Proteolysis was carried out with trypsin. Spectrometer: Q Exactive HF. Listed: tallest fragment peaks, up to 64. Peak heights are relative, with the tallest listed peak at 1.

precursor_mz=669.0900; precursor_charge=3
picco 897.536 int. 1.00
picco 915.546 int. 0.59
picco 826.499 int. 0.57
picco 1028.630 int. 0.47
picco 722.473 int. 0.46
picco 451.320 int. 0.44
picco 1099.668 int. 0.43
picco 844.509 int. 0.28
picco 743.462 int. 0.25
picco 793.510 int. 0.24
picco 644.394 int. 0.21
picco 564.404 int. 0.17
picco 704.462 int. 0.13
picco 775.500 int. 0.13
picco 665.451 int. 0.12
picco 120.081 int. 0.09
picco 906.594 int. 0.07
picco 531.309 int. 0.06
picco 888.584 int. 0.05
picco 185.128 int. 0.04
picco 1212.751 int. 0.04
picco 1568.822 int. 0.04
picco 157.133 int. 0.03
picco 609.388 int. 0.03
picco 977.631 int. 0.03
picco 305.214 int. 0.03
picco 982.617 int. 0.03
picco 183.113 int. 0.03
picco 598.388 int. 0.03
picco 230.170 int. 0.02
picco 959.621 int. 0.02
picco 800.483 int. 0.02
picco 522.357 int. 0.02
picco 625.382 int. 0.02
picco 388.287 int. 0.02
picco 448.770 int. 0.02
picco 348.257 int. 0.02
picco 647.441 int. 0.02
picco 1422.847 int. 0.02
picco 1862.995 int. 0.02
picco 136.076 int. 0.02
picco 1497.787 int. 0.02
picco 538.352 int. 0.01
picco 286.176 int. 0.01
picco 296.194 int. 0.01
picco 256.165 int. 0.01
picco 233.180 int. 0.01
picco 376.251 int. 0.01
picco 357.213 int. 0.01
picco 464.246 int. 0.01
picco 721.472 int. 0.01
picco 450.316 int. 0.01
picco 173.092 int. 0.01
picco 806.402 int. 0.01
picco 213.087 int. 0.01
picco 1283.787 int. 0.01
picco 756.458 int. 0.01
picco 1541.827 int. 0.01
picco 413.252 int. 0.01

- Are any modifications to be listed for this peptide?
  Yep: a TMTpro tag on the N-terminus and a TMTpro tag on K14.

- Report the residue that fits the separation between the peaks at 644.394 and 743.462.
  The gap comes to 99.068. The residue that fits is valine (V), residue mass 99.068.

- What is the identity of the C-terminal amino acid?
  It is lysine (K).

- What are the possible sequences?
  [TMTpro]-PEIVTALAIAGTLK[TMTpro]
Confidence: firm, 99%

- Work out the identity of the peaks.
  451.320 -> y1, 564.404 -> y2, 665.451 -> y3, 722.473 -> y4, 793.510 -> y5, 906.594 -> y6, 977.631 -> y7, 531.309 -> b2, 644.394 -> b3, 743.462 -> b4, 844.509 -> b5, 915.546 -> b6, 1028.630 -> b7, 1099.668 -> b8, 1212.751 -> b9, 1283.787 -> b10, 647.441 -> y3-18, 704.462 -> y4-18, 775.500 -> y5-18, 888.584 -> y6-18, 959.621 -> y7-18, 826.499 -> b5-18, 897.536 -> b6-18, 157.133 -> int AL-28, 173.092 -> int TA, 185.128 -> int AL, 256.165 -> int ALA, 286.176 -> int TAL, 357.213 -> int TALA, 305.214 -> whole tag

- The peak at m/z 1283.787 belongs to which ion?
  m/z 1283.787: b10, the first 10 residues (PEIVTALAIA), charge 1+.

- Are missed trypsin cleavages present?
  No missed sites.

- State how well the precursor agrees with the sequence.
  Against the calculated m/z of 669.0899, the error is +0.1 ppm.